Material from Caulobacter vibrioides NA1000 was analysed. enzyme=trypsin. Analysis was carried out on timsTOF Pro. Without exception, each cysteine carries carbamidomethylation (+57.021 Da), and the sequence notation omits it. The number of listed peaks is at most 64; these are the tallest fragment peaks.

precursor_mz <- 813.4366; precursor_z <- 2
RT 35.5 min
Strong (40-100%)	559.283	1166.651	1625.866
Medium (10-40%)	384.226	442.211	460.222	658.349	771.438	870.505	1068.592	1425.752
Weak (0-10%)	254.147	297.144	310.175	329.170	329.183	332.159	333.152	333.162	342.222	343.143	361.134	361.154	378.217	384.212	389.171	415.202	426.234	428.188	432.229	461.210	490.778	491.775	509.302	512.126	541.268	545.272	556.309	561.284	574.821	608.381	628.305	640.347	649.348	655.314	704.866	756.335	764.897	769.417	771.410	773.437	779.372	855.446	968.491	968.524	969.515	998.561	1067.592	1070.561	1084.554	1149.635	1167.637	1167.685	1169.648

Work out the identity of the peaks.
y5: 559.283
y6: 658.349
y7: 771.438
y8: 870.505
y9: 998.561
y11: 1166.651
y12++: 649.348
y14: 1425.752
b4: 329.183
b5: 460.222
b7: 628.305
b9: 855.446
b10: 968.524
b11: 1067.592
y5-H2O: 541.268
y6-H2O: 640.347
y9-H2O++: 490.778
y11-NH3: 1149.635
y11-H2O++: 574.821
y14-NH3++: 704.866
b3-H2O: 254.147
b5-H2O: 442.211
a5: 432.229
prec: 1625.866
internal TAGM: 361.154
internal PAQVIV: 608.381

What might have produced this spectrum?
VTAGMPAQVIVPTGER - 99%

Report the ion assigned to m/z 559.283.
m/z 559.283 is due to y5, that is, the last 5 residues (PTGER), charge 1+.

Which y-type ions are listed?
y5, y6, y7, y8, y9, y11, y12 and y14.

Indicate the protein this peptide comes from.
Membrane fusion protein (MFP) family protein (rsaE, A0A0H3C6E1), residues 400 to 415.

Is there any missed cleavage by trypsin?
No, none.